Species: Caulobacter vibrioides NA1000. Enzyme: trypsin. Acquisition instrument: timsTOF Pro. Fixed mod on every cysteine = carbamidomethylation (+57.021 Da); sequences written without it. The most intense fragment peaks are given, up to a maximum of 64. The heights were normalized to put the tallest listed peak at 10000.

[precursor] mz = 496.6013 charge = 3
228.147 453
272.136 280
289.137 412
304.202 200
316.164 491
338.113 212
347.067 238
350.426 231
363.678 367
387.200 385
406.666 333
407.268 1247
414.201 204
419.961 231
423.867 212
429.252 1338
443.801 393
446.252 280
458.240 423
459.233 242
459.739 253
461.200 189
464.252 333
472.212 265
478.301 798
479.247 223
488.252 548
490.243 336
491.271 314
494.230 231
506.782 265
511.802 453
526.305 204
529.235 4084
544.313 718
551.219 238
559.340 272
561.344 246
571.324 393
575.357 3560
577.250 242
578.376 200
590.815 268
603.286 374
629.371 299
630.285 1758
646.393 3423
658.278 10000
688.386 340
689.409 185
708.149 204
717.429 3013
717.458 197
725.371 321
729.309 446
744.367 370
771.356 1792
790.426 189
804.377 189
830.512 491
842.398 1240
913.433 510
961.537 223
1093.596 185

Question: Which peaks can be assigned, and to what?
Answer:
228.147: b2
316.164: internal-PAF
387.200: internal-APAF
407.268: y3
429.252: internal-PAFL
478.301: y4
529.235: b5
575.357: y5
629.371: y6-NH3
630.285: a6
646.393: y6
658.278: b6
717.429: y7
771.356: b7
830.512: y8
842.398: b8
913.433: b9

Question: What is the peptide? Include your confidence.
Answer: ARGEDEIAAPAFLK
Probability: 99%

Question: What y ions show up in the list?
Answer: y3, y4, y5, y6, y7 and y8.